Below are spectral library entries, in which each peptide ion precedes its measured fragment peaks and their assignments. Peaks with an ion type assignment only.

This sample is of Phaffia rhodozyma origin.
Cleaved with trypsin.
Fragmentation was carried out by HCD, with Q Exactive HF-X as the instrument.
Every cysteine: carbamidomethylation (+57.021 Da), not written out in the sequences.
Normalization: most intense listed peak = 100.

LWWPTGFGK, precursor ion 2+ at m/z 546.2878
120.08; 44 [imm. F],
129.10; 19 [y1-H2O],
130.09; 10 [y1-NH3],
147.11; 17 [y1],
159.09; 60 [imm. W],
204.13; 11 [y2],
272.18; 60 [a2],
300.17; 60 [b2],
334.18; 7 [y3-NH3],
351.20; 9 [y3],
403.20; 9 [internal-PTGF],
408.22; 18 [y4],
509.27; 13 [y5],
588.31; 7 [y6-H2O],
606.32; 100 [y6],
774.39; 7 [y7-H2O],
792.40; 65 [y7]
Confidence in the match: 99%

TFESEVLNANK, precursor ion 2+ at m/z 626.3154
120.08; 13 [imm. F],
129.10; 6 [y1-H2O],
147.11; 3 [y1],
186.09; 2 [internal-NA],
189.09; 2 [internal-ES-CO],
199.07; 2 [internal-ES-H2O],
201.12; 2 [internal-EV-CO],
217.08; 2 [internal-ES],
221.13; 100 [a2],
228.13; 2 [internal-LN],
229.12; 2 [internal-EV],
244.13; 3 [y2-NH3],
249.12; 33 [b2],
261.16; 7 [y2],
277.12; 5 [internal-FE],
316.15; 2 [internal-SEV],
332.19; 6 [y3],
360.16; 2 [b3-H2O],
378.17; 11 [b3],
429.21; 2 [y4-NH3],
445.19; 2 [internal-ESEV],
446.23; 12 [y4],
559.32; 13 [y5],
576.23; 2 [b5-H2O],
658.39; 8 [y6],
787.43; 5 [y7],
874.46; 21 [y8],
985.49; 6 [y9-H2O],
1003.50; 24 [y9]
Confidence in the match: 99%